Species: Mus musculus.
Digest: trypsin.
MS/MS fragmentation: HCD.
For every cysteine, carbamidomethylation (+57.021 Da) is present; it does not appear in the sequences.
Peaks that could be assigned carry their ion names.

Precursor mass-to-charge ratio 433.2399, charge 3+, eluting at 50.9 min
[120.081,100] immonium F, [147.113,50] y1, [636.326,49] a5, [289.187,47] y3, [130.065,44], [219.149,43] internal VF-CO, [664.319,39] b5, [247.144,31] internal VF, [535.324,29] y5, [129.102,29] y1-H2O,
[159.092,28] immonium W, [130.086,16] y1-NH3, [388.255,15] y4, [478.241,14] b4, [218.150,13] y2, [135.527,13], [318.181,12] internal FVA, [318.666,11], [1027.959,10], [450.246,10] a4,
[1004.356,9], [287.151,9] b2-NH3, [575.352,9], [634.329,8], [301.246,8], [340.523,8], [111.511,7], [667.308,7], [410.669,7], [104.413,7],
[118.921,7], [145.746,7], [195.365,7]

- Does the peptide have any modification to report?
  No.

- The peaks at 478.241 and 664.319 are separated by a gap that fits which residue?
  A gap of 186.078 fits tryptophan (W), residue mass 186.079.

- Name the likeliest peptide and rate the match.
    FRSSWVFVAAK [high, 99%]

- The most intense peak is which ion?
  m/z 120.081 corresponds to immonium F, i.e. the immonium ion of phenylalanine.

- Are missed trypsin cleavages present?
  Uncut after R2; total 1.

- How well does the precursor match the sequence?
  The calculated m/z comes out at 433.2399, for an error of 0.0 ppm.